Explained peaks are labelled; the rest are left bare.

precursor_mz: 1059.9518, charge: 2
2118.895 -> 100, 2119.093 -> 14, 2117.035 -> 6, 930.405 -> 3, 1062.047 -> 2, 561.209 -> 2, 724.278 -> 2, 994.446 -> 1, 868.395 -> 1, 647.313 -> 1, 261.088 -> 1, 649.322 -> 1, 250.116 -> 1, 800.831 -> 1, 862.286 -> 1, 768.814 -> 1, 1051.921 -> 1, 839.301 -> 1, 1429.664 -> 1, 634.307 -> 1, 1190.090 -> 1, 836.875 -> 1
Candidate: not identified

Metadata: The sample material stems from Mus musculus. Sample details: material: sperm from caudal epididymis; time: 8 weeks old; multiplexed genotypes: Tmem232 knockout and wild type. Proteins were cut into peptides with trypsin. The experiment used timsTOF Pro as its mass spectrometer. Where isotope peaks gave a fragment's charge, it was converted to its singly charged m/z.